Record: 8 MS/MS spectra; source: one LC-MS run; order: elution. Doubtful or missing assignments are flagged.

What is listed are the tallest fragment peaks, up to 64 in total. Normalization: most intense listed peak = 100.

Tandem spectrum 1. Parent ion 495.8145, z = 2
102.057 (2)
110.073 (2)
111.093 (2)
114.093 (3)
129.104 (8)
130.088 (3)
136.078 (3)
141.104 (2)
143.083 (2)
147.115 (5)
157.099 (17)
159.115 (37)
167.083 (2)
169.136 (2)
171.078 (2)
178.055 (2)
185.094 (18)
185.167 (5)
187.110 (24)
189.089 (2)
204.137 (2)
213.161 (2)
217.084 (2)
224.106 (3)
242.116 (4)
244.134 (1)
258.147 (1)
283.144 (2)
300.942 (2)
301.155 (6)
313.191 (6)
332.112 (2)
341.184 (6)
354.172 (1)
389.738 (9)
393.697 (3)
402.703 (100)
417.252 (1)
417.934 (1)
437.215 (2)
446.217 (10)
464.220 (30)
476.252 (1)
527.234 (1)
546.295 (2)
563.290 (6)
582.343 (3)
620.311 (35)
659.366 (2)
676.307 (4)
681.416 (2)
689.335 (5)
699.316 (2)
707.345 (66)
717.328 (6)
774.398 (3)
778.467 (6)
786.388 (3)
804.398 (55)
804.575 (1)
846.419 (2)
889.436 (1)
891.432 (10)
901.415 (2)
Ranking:
- VLPVAHVQK, 0.60
- something unlisted, 0.40
Annotated peaks: 110.07 -> immonium H | 129.10 -> y1-H2O | 130.09 -> y1-NH3 | 147.12 -> y1 | 185.17 -> a2 | 213.16 -> b2 | 258.15 -> y2-NH3 | 389.74 -> y7^2+ | 582.34 -> y5 | 681.42 -> y6 | 778.47 -> y7

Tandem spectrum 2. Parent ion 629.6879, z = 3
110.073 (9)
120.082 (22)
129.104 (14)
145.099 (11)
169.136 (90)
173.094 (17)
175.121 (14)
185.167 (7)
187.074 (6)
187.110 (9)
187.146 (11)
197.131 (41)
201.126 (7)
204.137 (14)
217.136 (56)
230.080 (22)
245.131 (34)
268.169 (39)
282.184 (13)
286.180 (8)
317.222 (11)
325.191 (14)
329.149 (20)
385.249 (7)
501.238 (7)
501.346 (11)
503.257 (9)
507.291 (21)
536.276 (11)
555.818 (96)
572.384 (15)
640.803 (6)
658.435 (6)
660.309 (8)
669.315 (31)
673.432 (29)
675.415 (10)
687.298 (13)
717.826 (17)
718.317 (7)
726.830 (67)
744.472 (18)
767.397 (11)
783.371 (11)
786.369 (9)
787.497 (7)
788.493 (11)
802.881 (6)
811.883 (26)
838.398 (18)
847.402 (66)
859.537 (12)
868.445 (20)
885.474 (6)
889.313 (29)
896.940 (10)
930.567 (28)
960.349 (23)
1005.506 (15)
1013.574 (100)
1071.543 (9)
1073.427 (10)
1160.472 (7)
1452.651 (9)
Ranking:
- ATLVAKDDAADAATAALLGK with an M+1 precursor, 0.99
Share of listed intensity explained: 19%; Residues the ladder does not order: A1-T2, A5-A9, A10-D11, A16-L17, G19-K20
Annotated peaks: 129.10 -> y1-H2O | 145.10 -> a2 | 173.09 -> b2 | 187.11 -> y2-NH3 | 204.14 -> y2 | 268.17 -> b3-H2O | 286.18 -> b3 | 317.22 -> y3 | 385.25 -> b4 | 501.35 -> y5 | 536.28 -> b11^2+ | 572.38 -> y6 | 673.43 -> y7 | 744.47 -> y8 | 868.45 -> b9-NH3 | 885.47 -> b9 | 1071.54 -> b11

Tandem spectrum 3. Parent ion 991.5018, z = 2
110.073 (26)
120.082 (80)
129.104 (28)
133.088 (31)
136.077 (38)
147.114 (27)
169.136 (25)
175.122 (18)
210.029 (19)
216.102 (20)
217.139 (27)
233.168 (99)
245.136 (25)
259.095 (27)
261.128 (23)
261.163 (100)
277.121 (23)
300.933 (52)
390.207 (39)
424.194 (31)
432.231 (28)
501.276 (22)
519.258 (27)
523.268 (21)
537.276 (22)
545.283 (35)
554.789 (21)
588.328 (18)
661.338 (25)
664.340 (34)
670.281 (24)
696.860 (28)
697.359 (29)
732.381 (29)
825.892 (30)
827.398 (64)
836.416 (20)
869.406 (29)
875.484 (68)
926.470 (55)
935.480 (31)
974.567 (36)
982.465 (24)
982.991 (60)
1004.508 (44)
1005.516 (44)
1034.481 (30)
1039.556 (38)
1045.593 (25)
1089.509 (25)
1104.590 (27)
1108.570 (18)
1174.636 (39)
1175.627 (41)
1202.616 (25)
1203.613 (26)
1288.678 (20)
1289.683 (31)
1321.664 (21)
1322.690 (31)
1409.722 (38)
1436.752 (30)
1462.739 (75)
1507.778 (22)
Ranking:
- LFEEPYYIVYSQSNTK with an M+1 precursor, 0.99
Share of listed intensity explained: 36%; Residues the ladder does not order: L1-F2, P5-Y6, S11-T15
Annotated peaks: 120.08 -> immonium F | 129.10 -> y1-H2O | 136.08 -> immonium Y | 147.11 -> y1 | 233.17 -> a2 | 261.16 -> b2 | 390.21 -> b3 | 424.19 -> internal PYY | 537.28 -> internal PYYI | 664.34 -> y6 | 827.40 -> y7 | 926.47 -> y8 | 1039.56 -> y9 | 1202.62 -> y10 | 1203.61 -> y10 isotope | 1462.74 -> y12

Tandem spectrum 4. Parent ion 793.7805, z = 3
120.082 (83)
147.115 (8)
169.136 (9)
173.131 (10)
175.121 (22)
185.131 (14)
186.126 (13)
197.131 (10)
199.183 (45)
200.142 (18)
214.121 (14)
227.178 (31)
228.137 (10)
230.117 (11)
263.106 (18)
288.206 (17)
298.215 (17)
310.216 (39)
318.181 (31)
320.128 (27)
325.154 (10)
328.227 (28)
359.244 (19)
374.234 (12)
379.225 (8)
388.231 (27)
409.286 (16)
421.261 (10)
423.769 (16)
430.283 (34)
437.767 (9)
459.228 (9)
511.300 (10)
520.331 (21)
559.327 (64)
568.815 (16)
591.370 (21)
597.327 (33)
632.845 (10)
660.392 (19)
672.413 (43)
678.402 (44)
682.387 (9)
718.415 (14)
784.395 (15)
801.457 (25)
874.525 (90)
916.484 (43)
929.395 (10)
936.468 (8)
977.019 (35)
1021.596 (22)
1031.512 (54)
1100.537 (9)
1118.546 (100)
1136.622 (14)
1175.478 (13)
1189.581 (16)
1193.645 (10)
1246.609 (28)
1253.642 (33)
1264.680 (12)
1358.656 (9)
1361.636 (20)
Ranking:
- LITVPTVSTTIPHDVLGVW(diox)GGGK, 0.30
- something unlisted, 0.70
Annotated peaks: 147.12 -> y1 | 186.13 -> y2-H2O | 199.18 -> a2 | 227.18 -> b2 | 310.22 -> b3-H2O | 318.18 -> y4 | 328.23 -> b3 | 409.29 -> b4-H2O | 977.02 -> y19^2+ | 1253.64 -> y12

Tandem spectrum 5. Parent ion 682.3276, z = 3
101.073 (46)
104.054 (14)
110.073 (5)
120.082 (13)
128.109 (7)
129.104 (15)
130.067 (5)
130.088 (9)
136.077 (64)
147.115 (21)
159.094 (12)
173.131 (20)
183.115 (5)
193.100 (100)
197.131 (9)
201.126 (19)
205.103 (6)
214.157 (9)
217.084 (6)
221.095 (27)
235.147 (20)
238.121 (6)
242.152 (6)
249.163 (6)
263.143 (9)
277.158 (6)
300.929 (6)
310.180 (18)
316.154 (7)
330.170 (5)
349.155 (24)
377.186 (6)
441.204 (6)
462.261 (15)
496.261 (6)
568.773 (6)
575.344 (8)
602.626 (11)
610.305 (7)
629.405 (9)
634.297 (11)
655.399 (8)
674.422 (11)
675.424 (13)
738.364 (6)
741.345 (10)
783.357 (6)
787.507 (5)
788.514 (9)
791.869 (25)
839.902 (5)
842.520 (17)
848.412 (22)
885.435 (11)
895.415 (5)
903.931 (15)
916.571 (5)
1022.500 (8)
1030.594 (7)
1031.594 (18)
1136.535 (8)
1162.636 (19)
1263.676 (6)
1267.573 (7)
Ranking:
- GYQLTDVMNHFQNWYK with an M+1 precursor, 0.99
Share of listed intensity explained: 65%; Residues the ladder does not order: G1-Y2, D6-V7
Annotated peaks: 101.07 -> immonium Q | 104.05 -> immonium M | 110.07 -> immonium H | 120.08 -> immonium F | 129.10 -> y1-H2O | 130.09 -> y1-NH3 | 136.08 -> immonium Y | 147.12 -> y1 | 159.09 -> immonium W | 193.10 -> a2 | 214.16 -> internal QL-CO | 217.08 -> internal TD | 221.10 -> b2 | 242.15 -> internal QL | 310.18 -> y2 | 316.15 -> internal TDV | 330.17 -> internal LTD | 349.16 -> b3 | 496.26 -> y3 | 568.77 -> y8^2+ | 610.31 -> y4 | 634.30 -> y9^2+ | 738.36 -> y5 | 741.35 -> y11^2+ | 783.36 -> y12-NH3^2+ | 791.87 -> y12^2+ | 839.90 -> y13-NH3^2+ | 848.41 -> y13^2+ | 885.44 -> y6 | 903.93 -> y14-NH3^2+ | 1022.50 -> y7 | 1136.54 -> y8 | 1267.57 -> y9

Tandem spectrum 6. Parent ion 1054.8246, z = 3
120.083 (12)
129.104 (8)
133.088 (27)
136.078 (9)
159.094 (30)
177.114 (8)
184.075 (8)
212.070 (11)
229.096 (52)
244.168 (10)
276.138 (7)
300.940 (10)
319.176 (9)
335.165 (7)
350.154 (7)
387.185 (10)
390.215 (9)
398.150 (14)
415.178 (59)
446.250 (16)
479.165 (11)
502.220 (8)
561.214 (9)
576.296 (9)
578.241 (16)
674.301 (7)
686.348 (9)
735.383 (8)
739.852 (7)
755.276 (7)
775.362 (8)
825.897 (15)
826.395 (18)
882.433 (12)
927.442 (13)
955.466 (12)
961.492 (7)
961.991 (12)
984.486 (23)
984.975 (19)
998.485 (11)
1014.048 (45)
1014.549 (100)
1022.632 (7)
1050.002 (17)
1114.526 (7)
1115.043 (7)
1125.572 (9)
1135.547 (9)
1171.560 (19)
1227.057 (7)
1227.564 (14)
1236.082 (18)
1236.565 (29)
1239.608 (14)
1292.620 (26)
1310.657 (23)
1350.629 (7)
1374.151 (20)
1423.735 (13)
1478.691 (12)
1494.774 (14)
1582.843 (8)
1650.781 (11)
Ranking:
- NNWYLENEMGFITAGASQHATSYWASGR with an M+1 precursor, 0.99
Share of listed intensity explained: 54%; Residues the ladder does not order: G10-F11, G15-A16, S17-Q18, S22-Y23, S26-R28
Annotated peaks: 120.08 -> immonium F | 136.08 -> immonium Y | 159.09 -> immonium W | 212.07 -> b2-NH3 | 229.10 -> b2 | 319.18 -> y3 | 350.15 -> internal WY | 387.19 -> a3 | 390.22 -> y4 | 398.15 -> b3-NH3 | 415.18 -> b3 | 561.21 -> b4-NH3 | 576.30 -> y5 | 578.24 -> b4 | 674.30 -> b5-NH3 | 739.85 -> y14^2+ | 775.36 -> y15^2+ | 825.90 -> y16^2+ | 826.40 -> y7 | 882.43 -> y17^2+ | 927.44 -> y8 | 984.49 -> y19^2+ | 998.49 -> y9 | 1050.00 -> y20^2+ | 1114.53 -> y21^2+ | 1135.55 -> y10 | 1171.56 -> y22^2+ | 1227.06 -> y23-H2O^2+ | 1227.56 -> y23-NH3^2+ | 1236.08 -> y23^2+ | 1292.62 -> y24^2+ | 1350.63 -> y12 | 1374.15 -> y25^2+ | 1478.69 -> y14 | 1650.78 -> y16

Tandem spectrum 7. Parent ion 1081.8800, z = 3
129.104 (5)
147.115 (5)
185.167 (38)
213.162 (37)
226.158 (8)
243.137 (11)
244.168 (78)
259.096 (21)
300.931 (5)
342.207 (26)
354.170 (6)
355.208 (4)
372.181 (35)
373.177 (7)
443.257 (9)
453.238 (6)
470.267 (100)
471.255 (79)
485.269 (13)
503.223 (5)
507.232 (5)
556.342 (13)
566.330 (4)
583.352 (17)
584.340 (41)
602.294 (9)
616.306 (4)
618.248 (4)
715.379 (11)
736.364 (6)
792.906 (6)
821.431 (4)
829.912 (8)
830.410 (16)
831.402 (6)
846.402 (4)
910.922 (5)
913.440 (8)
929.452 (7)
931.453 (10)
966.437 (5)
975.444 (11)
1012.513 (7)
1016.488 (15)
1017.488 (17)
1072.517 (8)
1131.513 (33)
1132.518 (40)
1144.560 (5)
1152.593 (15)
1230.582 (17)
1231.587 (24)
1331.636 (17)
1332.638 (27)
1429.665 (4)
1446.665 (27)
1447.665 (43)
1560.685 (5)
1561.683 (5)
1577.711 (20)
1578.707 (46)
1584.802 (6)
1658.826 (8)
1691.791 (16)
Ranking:
- DRESEILDSVVNNIPVYM(ox)PYASALFNNR with an M+1 precursor, 0.60
- something unlisted, 0.40
Annotated peaks: 736.36 -> b13^2+ | 792.91 -> b14^2+ | 821.43 -> y7 | 829.91 -> y14^2+ | 830.41 -> y14^2+ isotope | 1144.56 -> b10 | 1152.59 -> y10 | 1584.80 -> b14 | 1658.83 -> y14

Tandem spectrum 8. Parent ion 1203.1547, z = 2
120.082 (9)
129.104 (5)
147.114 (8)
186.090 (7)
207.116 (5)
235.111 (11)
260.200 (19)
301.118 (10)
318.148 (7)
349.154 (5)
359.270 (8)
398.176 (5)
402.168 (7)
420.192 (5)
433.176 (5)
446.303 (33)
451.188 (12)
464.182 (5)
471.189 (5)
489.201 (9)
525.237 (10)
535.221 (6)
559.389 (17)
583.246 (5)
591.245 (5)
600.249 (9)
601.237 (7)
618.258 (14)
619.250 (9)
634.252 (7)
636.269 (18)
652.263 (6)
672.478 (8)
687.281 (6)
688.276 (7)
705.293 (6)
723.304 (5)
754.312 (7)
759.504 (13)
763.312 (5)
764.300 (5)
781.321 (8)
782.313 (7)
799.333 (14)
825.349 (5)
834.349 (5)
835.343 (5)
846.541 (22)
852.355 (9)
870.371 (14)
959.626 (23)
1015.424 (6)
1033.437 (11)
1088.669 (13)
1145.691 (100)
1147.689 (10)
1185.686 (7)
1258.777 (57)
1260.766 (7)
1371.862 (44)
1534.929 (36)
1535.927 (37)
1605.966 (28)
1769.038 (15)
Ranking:
- FSTDGQYAYLLGELSSLLSVLK with an M+1 precursor, 0.99
Share of listed intensity explained: 81%; Residues the ladder does not order: F1-S2, T3-D4, G5-Q6
Annotated peaks: 120.08 -> immonium F | 129.10 -> y1-H2O | 147.11 -> y1 | 186.09 -> internal GQ | 207.12 -> a2 | 235.11 -> b2 | 260.20 -> y2 | 301.12 -> internal DGQ | 318.15 -> b3-H2O | 349.15 -> internal GQY | 359.27 -> y3 | 398.18 -> internal YAY | 402.17 -> internal TDGQ | 420.19 -> internal GQYA | 433.18 -> b4-H2O | 446.30 -> y4 | 451.19 -> b4 | 464.18 -> internal DGQY | 559.39 -> y5 | 618.26 -> b6-H2O | 636.27 -> b6 | 672.48 -> y6 | 759.50 -> y7 | 781.32 -> b7-H2O | 782.31 -> b7-NH3 | 799.33 -> b7 | 846.54 -> y8 | 852.36 -> b8-H2O | 870.37 -> b8 | 959.63 -> y9 | 1015.42 -> b9-H2O | 1033.44 -> b9 | 1088.67 -> y10 | 1145.69 -> y11 | 1258.78 -> y12 | 1371.86 -> y13 | 1534.93 -> y14 | 1535.93 -> y14 isotope | 1605.97 -> y15 | 1769.04 -> y16

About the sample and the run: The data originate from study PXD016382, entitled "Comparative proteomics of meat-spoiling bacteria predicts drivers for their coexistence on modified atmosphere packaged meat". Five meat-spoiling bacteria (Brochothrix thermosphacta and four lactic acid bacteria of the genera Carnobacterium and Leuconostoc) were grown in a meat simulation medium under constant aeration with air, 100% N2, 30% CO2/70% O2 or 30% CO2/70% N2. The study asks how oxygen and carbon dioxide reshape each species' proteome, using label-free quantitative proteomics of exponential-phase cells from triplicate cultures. Sample conditions: material: bacterial cells; medium: meat simulation medium; time: exponential growth phase. Proteins were subjected to digestion with trypsin. Instrument: Q Exactive HF-X; fragmentation: HCD.